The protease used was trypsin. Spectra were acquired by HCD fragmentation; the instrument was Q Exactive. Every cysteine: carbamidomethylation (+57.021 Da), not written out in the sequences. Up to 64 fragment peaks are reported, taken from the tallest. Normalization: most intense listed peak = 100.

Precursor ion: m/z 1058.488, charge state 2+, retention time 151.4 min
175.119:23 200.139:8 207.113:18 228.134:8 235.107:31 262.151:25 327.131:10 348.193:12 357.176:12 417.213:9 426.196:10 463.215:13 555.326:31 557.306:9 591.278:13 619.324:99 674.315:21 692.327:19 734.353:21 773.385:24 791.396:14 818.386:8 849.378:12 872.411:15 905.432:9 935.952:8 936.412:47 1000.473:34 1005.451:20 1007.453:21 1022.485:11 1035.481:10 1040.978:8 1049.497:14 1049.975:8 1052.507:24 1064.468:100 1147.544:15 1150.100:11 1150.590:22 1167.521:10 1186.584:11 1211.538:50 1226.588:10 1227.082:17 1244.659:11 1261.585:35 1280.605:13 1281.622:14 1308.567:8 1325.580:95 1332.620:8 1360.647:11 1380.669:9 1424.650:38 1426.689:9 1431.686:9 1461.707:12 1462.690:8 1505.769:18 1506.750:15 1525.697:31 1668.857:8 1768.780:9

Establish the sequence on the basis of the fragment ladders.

The precursor ion at m/z 1058.488 carries charge 2+, so its neutral mass is 2114.961 Da.

The y series is read from the C-terminus and starts from water plus a proton (19.018):
y1 175.119: +156.101 = R
y2 262.151: +87.032 = S
y? 619.324: +357.173 = a gap, left open
y? 734.353: +115.029 = D
y? 849.378: +115.025 = D
y? 936.412: +87.034 = S
y? 1007.453: +71.041 = A
y? 1064.468: +57.015 = G
y? 1211.538: +147.070 = F
y? 1325.580: +114.042 = N
y? 1424.650: +99.070 = V
y? 1525.697: +101.047 = T
y? 1768.780: +243.083 = perhaps D + Q, or E + N, or G + W (order unknown)
How far from the last y ion to MH+? 347.19 = a gap, left open

b series, reading in from the N-terminus, initial value a proton (1.007):
b2 235.107: +234.100 = perhaps A + Y, or F + S, or H + P (order unknown)
b3 348.193: +113.086 = L/I
b4 463.215: +115.022 = D
b5 591.278: +128.063 = Q
b6 692.327: +101.049 = T
b7 791.396: +99.069 = V
b8 905.432: +114.036 = N
b9 1052.507: +147.075 = F

That gives [gap 234.100]LDQTVNFGASDD[gap 357.173]SR; these steps do not settle the rest. Mass does not tell L from I, so L stands for either.

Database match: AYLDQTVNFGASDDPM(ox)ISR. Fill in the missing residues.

234.100 Da is AY, whose residues add up to 234.100.
357.173 Da is PM(ox)I, whose residues add up to 357.172.
Whole peptide: calculated 2114.958 Da, measured 2114.961.

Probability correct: 99%
Labelled peaks: 1064.47 y10, 619.32 y5, 1325.58 y12, 1211.54 y11, 936.41 y8, 1424.65 y13, 1261.59 y12-CH4SO, 1000.47 y10-CH4SO, 235.11 b2, 555.33 y5-CH4SO, 1525.70 y14, 262.15 y2, 773.39 b7-H2O, 1052.51 b9, 175.12 y1, 734.35 y6, 674.32 b6-H2O, 1007.45 y9, 692.33 b6, 207.11 a2, 1147.54 y11-CH4SO, 872.41 y8-CH4SO, 791.40 b7, 591.28 b5, 463.22 b4, 348.19 b3, 357.18 int(LDQ), 1461.71 y14-CH4SO, 849.38 y7, 1360.65 y13-CH4SO, 1035.48 b9-NH3, 1768.78 y16, 905.43 b8, 1049.98 precursor-NH3^2+